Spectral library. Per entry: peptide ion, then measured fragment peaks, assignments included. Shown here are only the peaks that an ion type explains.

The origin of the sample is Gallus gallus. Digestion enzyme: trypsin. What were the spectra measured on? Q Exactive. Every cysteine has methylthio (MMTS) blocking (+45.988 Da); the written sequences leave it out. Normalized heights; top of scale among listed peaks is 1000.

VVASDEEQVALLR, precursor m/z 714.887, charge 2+
-----
(102.054,41) "imm. E"
(171.147,1000) "a2"
(175.116,286) "y1"
(199.145,626) "b2"
(203.065,23) "internal SD"
(270.181,86) "b3"
(288.202,82) "y2"
(332.109,24) "internal SDE"
(401.287,91) "y3"
(571.386,138) "y5"
(699.452,174) "y6"
(828.493,204) "y7"
(957.534,202) "y8"
(1072.565,191) "y9"
(1159.596,448) "y10"
(1212.606,76) "y11-H2O"
(1230.631,969) "y11"
-----
Probability correct: 99%

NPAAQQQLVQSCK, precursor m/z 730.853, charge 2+
-----
(147.113,220) "y1"
(184.108,182) "a2"
(195.077,350) "b2-NH3"
(212.103,1000) "b2"
(257.125,216) "internal QQ"
(266.113,550) "b3-NH3"
(283.140,477) "b3"
(296.110,144) "y2"
(337.151,236) "b4-NH3"
(354.179,260) "b4"
(383.142,418) "y3"
(481.237,138) "y8-H2O++"
(494.176,218) "y4-NH3"
(511.201,449) "y4"
(545.262,73) "y9-H2O++"
(610.270,379) "y5"
(673.832,291) "y12++"
(723.354,319) "y6"
(834.388,179) "y7-NH3"
(851.413,283) "y7"
(962.445,198) "y8-NH3"
(979.471,323) "y8"
(1090.505,304) "y9-NH3"
(1107.527,287) "y9"
(1161.539,91) "y10-NH3"
(1178.565,629) "y10"
(1249.601,212) "y11"
-----
Probability correct: 99%